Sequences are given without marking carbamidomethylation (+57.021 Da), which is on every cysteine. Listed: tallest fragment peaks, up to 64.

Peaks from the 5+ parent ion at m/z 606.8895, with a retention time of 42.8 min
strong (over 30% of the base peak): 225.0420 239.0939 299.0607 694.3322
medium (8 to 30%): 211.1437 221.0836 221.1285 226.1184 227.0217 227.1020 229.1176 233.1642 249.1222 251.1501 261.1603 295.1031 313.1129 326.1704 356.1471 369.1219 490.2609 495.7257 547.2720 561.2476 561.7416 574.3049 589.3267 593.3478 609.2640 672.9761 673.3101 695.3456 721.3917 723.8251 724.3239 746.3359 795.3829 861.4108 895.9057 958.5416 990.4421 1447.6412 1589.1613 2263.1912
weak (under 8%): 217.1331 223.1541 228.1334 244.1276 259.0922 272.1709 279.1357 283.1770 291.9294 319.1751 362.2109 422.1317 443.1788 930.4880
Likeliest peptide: LFTEPSEPLPEESKPVEMPFHHCHR (0.90)
PTMs: only the fixed ones
Monoisotopic mass: 3029.4164 Da
Precursor mass error: -1.7 ppm
Explained intensity: 23%
Bond coverage: 9 of 24
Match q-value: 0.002
Protein: Probable proton-coupled zinc antiporter SLC30A3 (SLC30A3, Q99726)
Residues: 33-57
Protein's organism: Homo sapiens
Neutral mass: 3029.411 Da
What each peak is: 233.1642 is a_2, 261.1603 is b_2, 362.2109 is b_3, 495.7257 is y_7++, 561.2476 is y_8++, 609.2640 is y_4, 672.9761 is y_16+++, 673.3101 is y_16+++ 13C, 723.8251 is y_11++, 724.3239 is y_11++ 13C, 746.3359 is y_5, 895.9057 is y_14++, 990.4421 is y_7

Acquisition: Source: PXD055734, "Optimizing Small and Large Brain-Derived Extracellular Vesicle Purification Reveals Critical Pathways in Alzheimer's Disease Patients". The sample was prepared from Homo sapiens. Sample conditions: material: brain-derived extracellular vesicles (prefrontal cortex, post-mortem); clinical group: non-demented control; extract: enriched-small extracellular vesicles; brain dissociation enzyme: collagenase. The enzyme used for digestion was trypsin. The fragmentation method was HCD, and the measurements were made on Q Exactive.